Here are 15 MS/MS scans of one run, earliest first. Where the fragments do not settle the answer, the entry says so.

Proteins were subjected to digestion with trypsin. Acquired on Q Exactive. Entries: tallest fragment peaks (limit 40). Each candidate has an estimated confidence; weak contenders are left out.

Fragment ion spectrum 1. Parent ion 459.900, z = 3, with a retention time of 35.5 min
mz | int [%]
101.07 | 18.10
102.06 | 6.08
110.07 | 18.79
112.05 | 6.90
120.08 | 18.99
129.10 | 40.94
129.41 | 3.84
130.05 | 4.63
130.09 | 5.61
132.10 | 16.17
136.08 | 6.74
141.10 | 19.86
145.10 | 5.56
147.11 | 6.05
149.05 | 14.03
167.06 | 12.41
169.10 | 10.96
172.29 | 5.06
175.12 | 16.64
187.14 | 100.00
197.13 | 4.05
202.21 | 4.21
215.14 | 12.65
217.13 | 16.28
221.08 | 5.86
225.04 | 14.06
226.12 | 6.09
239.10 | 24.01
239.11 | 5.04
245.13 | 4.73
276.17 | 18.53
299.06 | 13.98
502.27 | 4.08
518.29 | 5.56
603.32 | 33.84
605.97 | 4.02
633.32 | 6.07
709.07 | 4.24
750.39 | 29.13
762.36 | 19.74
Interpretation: TLASDKEDLETR [95%]
Peak identities:
m/z 187.14: a2
m/z 762.36: y6
m/z 276.17: y2
m/z 175.12: y1
m/z 215.14: b2
m/z 102.06: imm(E)
m/z 633.32: y5
m/z 518.29: y4
m/z 197.13: b2-H2O

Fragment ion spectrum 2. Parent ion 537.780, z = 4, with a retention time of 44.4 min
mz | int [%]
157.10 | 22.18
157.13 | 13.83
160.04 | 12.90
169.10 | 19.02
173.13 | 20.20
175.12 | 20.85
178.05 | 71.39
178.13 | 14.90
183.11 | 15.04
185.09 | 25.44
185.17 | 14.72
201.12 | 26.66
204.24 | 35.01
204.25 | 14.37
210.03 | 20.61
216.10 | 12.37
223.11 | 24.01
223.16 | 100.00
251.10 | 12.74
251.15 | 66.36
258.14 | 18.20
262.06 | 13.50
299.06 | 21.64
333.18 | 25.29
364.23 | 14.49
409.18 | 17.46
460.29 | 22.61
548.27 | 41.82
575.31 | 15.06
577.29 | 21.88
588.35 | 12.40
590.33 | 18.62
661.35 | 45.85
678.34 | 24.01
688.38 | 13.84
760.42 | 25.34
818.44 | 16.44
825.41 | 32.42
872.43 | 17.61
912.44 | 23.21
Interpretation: HIIVC(+57.02)VREDHEVISQGEK [90%]
Peak identities:
m/z 223.16: a2
m/z 251.15: b2
m/z 661.35: y6
m/z 548.27: y5
m/z 760.42: y7
m/z 333.18: y3
m/z 258.14: y2-H2O
m/z 872.43: y8-NH3
m/z 364.23: b3

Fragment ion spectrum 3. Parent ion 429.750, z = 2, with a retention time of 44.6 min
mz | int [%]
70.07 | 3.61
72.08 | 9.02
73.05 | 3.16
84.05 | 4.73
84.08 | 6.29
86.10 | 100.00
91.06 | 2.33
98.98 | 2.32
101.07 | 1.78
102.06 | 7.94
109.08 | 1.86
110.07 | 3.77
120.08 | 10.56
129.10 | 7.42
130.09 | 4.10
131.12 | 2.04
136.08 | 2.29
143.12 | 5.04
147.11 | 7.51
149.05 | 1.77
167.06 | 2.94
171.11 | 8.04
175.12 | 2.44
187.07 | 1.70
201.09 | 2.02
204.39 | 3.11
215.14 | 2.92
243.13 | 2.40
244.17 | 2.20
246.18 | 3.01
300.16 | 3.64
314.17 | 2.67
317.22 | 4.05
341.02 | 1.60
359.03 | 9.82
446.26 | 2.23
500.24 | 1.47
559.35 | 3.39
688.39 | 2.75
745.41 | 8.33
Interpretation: VAELDALK [30%]; GLEIGEIK [30%]
Peak identities, taking the likeliest candidate:
m/z 86.10: imm(L/I)
m/z 72.08: imm(V)
m/z 171.11: b2
m/z 102.06: imm(E)
m/z 147.11: y1
m/z 129.10: y1-H2O
m/z 84.08: imm(K-NH3)
m/z 143.12: a2
m/z 84.05: imm(E-H2O)
m/z 130.09: y1-NH3
m/z 300.16: b3
m/z 559.35: y5
m/z 215.14: int. EL-CO
m/z 688.39: y6
m/z 314.17: int. AEL
m/z 243.13: int. EL
m/z 446.26: y4
m/z 201.09: int. AE
m/z 187.07: int. DA

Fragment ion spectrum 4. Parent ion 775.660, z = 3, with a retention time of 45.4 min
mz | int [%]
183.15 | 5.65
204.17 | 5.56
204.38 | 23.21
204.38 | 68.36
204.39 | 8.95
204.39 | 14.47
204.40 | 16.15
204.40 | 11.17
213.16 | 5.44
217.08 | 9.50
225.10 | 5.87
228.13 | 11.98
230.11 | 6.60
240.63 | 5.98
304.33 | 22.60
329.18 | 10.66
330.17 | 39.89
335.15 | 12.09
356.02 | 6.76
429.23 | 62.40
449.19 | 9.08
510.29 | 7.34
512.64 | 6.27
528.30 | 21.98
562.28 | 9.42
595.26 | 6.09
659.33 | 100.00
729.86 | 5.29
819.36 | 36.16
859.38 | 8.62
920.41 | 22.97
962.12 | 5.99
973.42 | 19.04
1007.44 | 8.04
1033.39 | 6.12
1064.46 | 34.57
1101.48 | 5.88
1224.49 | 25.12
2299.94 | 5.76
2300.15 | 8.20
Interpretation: unidentified

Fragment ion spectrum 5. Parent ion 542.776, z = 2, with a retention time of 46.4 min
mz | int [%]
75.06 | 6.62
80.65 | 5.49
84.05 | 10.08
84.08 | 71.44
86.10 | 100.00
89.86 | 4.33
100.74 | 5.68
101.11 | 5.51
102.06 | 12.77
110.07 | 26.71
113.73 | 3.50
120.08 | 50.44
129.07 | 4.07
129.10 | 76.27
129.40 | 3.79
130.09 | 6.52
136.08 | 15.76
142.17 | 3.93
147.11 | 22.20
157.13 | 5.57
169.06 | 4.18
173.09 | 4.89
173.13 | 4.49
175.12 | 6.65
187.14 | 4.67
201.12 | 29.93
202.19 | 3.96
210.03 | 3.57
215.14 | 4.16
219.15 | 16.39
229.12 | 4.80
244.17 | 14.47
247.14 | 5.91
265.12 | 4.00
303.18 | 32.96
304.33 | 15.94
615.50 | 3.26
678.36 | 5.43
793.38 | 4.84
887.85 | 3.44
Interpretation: KYDFIDQR [65%]
Peak identities:
m/z 86.10: imm(L/I)
m/z 84.08: imm(K-NH3)
m/z 120.08: imm(F)
m/z 303.18: y2
m/z 136.08: imm(Y)
m/z 84.05: imm(Q-NH3)
m/z 175.12: y1
m/z 101.11: a1
m/z 678.36: y5
m/z 793.38: y6

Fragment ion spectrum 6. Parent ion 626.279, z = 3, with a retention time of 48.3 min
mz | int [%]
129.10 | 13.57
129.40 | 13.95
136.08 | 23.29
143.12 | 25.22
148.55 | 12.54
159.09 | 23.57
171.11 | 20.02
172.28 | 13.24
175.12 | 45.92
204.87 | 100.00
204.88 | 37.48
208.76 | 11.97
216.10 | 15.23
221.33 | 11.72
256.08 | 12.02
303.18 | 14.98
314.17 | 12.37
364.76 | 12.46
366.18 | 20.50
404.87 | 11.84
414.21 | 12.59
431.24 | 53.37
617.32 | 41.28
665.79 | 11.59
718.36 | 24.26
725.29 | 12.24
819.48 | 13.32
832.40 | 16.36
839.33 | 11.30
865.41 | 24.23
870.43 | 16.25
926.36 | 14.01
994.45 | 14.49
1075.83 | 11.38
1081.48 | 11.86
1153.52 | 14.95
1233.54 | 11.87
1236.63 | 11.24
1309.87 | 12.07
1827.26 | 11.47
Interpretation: LDHFDDSNTNTWQQR [99%]
Peak identities:
m/z 431.24: y3
m/z 175.12: y1
m/z 617.32: y4
m/z 718.36: y5
m/z 159.09: imm(W)
m/z 366.18: b3
m/z 832.40: y6
m/z 303.18: y2
m/z 926.36: b8-H2O
m/z 414.21: y3-NH3
m/z 725.29: b6-H2O

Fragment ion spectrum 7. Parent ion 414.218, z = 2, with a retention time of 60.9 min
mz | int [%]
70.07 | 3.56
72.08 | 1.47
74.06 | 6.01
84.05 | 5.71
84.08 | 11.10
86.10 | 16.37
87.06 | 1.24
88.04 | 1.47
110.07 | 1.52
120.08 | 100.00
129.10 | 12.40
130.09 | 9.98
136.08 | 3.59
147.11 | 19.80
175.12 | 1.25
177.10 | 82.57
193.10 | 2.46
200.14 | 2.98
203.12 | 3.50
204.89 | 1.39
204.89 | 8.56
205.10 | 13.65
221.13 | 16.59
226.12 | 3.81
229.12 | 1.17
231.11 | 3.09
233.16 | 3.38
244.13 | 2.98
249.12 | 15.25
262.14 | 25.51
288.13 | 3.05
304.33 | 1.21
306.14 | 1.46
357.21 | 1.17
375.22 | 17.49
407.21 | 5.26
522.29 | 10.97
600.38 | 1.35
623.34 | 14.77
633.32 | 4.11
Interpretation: GFTFIDK [90%]
Peak identities:
m/z 120.08: imm(F)
m/z 177.10: a2
m/z 262.14: y2
m/z 147.11: y1
m/z 375.22: y3
m/z 221.13: int. FT-CO
m/z 86.10: imm(L/I)
m/z 249.12: int. FT
m/z 623.34: y5
m/z 205.10: b2
m/z 129.10: y1-H2O
m/z 84.08: imm(K-NH3)
m/z 522.29: y4
m/z 130.09: y1-NH3
m/z 74.06: imm(T)
m/z 231.11: int. FT-H2O
m/z 288.13: b3-H2O
m/z 244.13: y2-H2O
m/z 88.04: imm(D)
m/z 306.14: b3
m/z 229.12: int. ID
m/z 357.21: y3-H2O

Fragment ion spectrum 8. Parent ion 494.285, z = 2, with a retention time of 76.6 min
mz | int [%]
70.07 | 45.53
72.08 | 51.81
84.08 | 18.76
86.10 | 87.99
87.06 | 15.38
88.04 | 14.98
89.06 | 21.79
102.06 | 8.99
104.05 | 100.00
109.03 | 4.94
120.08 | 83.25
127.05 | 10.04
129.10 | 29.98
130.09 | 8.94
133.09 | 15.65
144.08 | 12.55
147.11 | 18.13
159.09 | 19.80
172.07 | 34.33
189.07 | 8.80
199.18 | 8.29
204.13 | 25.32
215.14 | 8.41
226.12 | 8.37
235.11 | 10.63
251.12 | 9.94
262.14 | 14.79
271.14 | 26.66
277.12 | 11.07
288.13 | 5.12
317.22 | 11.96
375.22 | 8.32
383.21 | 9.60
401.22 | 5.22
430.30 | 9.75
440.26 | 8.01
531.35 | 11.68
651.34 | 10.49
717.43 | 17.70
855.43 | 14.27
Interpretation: NGVWTLLGK [50%]; NGVWTLIGK [50%]
Peak identities, taking the likeliest candidate:
m/z 86.10: imm(L/I)
m/z 72.08: imm(V)
m/z 172.07: b2
m/z 129.10: y1-H2O
m/z 271.14: b3
m/z 204.13: y2
m/z 159.09: imm(W)
m/z 84.08: imm(K-NH3)
m/z 147.11: y1
m/z 717.43: y6
m/z 87.06: a1
m/z 144.08: a2
m/z 317.22: y3
m/z 531.35: y5
m/z 430.30: y4
m/z 383.21: int. WTL-H2O
m/z 130.09: y1-NH3
m/z 215.14: int. TL
m/z 401.22: int. WTL
m/z 288.13: int. WT

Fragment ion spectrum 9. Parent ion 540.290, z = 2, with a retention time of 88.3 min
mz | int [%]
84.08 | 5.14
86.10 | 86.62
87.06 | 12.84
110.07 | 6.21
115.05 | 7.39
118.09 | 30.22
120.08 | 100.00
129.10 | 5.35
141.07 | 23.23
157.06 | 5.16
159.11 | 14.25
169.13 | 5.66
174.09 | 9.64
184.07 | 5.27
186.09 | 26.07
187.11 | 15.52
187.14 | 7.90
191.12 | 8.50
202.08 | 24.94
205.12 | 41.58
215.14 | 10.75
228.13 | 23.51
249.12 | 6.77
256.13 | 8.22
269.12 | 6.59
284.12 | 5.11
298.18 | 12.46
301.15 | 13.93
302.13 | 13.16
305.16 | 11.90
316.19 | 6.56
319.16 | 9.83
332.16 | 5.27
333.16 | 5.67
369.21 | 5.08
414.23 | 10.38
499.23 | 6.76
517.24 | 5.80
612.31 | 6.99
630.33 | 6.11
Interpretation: no reliable match

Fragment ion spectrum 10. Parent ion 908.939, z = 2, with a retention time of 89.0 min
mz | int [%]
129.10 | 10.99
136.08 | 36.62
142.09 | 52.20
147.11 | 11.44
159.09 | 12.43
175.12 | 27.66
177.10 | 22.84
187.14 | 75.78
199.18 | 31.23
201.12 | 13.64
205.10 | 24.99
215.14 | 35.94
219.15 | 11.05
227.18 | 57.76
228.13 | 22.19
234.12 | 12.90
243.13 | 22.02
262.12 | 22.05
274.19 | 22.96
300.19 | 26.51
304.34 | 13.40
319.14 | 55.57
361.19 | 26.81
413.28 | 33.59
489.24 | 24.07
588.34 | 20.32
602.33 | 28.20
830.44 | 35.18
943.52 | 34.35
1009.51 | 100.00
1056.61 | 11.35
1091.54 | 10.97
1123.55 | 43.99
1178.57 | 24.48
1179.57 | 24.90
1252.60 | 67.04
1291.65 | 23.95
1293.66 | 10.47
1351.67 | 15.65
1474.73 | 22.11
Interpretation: GFNFVENPSFQFEVR [99%]
Peak identities:
m/z 1009.51: y8
m/z 1252.60: y10
m/z 319.14: b3
m/z 1123.55: y9
m/z 175.12: y1
m/z 361.19: int. NFV
m/z 205.10: b2
m/z 274.19: y2
m/z 177.10: a2
m/z 1351.67: y11

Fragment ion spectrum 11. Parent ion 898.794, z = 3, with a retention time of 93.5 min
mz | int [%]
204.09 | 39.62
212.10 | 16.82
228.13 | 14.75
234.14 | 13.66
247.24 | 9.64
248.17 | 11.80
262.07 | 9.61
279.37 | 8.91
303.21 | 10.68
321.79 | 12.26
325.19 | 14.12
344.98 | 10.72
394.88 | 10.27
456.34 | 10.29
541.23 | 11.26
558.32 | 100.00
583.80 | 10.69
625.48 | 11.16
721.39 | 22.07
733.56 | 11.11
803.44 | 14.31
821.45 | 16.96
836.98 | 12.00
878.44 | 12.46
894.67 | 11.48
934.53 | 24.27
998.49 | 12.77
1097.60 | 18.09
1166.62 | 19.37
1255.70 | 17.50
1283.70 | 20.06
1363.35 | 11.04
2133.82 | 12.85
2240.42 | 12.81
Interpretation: RLYVTTSLYSVWDNQFYPNLSK [90%]
Peak identities:
m/z 558.32: y5
m/z 934.53: b8
m/z 721.39: y6
m/z 1283.70: b11
m/z 1166.62: b10-H2O
m/z 1097.60: b9
m/z 1255.70: a11
m/z 821.45: b7
m/z 212.10: int. PN
m/z 228.13: int. NL
m/z 803.44: b7-H2O
m/z 325.19: int. PNL
m/z 234.14: y2

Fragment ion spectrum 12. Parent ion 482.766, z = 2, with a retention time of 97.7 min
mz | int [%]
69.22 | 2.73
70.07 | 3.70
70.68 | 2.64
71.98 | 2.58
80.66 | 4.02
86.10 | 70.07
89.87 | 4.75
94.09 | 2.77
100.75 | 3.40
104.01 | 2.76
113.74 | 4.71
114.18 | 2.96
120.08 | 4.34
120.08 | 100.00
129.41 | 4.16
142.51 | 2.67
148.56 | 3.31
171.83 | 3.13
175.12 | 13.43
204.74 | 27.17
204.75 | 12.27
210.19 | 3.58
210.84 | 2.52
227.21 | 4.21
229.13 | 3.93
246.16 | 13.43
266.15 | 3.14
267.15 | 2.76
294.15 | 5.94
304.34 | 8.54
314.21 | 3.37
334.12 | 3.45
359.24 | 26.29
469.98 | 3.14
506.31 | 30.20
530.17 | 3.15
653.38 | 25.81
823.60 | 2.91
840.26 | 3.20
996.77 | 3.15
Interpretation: no confident match

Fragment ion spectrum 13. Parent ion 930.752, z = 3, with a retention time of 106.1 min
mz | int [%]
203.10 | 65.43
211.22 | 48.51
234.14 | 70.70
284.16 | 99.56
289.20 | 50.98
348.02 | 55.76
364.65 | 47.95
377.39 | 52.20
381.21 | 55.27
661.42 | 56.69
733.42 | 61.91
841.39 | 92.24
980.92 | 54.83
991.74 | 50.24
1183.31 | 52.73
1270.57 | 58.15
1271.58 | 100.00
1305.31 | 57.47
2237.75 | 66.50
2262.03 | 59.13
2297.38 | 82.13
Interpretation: unidentified

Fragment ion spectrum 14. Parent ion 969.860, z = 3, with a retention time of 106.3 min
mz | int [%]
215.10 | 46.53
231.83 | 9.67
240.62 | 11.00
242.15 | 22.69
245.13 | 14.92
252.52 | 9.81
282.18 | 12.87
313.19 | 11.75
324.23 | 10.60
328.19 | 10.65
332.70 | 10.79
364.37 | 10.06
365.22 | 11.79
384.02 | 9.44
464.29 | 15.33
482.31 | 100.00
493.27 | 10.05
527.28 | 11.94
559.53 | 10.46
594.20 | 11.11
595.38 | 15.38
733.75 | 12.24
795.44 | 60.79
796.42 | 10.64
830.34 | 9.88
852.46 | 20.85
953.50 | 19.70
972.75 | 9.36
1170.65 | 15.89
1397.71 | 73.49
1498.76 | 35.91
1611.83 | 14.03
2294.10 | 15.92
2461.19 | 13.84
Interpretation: no confident match

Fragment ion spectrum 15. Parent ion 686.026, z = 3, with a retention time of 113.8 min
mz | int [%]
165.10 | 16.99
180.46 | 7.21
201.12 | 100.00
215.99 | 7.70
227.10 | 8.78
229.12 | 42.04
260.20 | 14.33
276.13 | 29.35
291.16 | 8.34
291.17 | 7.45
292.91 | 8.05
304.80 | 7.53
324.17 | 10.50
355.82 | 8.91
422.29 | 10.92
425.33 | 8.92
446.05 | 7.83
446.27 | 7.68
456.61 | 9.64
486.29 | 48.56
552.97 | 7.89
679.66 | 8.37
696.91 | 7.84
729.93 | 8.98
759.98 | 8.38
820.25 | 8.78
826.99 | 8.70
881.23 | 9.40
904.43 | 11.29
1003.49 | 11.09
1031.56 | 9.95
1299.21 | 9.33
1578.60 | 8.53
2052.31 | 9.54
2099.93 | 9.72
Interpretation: DLFQLISHVVTSDDPELK [90%]
Peak identities:
m/z 201.12: a2
m/z 486.29: y4
m/z 229.12: b2
m/z 276.13: int. FQ
m/z 260.20: y2
m/z 904.43: y8
m/z 1003.49: y9
m/z 324.17: int. SHV
m/z 227.10: int. PE